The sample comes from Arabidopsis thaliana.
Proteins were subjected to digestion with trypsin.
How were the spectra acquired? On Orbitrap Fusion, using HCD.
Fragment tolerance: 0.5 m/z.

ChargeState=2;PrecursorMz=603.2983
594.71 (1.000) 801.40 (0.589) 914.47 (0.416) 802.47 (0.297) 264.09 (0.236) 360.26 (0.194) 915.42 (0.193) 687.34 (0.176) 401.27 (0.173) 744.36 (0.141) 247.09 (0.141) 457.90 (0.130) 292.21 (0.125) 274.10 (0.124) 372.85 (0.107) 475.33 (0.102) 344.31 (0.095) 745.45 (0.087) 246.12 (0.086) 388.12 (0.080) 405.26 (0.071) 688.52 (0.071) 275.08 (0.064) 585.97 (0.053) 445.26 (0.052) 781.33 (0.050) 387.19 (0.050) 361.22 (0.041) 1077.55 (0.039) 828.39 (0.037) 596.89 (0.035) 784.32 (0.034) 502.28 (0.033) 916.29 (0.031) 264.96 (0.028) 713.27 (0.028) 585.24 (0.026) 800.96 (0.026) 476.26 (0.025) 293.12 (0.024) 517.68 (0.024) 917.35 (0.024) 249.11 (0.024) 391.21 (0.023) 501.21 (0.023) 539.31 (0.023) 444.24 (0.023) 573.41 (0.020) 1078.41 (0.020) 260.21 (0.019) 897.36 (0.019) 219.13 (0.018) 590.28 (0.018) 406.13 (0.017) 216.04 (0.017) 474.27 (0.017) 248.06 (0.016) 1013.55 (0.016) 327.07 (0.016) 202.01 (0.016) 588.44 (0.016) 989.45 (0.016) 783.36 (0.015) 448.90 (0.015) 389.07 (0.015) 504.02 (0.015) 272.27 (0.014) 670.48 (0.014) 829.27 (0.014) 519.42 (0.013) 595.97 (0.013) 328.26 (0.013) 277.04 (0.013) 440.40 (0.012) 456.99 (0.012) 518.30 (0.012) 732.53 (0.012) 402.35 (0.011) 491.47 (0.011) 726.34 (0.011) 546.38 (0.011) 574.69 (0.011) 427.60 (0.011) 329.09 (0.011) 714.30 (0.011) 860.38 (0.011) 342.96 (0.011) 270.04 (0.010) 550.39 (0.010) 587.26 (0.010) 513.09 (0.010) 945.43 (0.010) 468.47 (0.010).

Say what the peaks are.
parent-H2O++ 594.71; y8 801.40; y9 914.47; y8 13C 802.47; a2 264.09; y3 360.26; y9 13C 915.42; y6 687.34; y8++ 401.27; y7 744.36; y9++ 457.90; b2 292.21; b2-H2O 274.10; y7++ 372.85; y4 475.33; y6++ 344.31; y7 13C 745.45; b3-NH3 388.12; b3 405.26; y6 13C 688.52; b4-NH3 445.26; b3-H2O 387.19; y3 13C 361.22; y10 1077.55; b8-H2O 828.39; y8-NH3 784.32; b5-NH3 502.28; b7-H2O 713.27; y4 13C 476.26; b5-H2O 501.21; y10++ 539.31; b4-H2O 444.24; y10 13C 1078.41; b3 13C 406.13; b3-NH3 13C 389.07; b8-H2O 13C 829.27

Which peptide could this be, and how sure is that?
QYLGGPDDGKR (0.99)

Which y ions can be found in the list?
y3, y4, y6, y7, y8, y9 and y10.

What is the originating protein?
Phosphoglycolate phosphatase 1B, chloroplastic (PGLP1B, P0DKC4), residues 184 to 194; it is shared, with other genes numbering 1.

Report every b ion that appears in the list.
b2 and b3.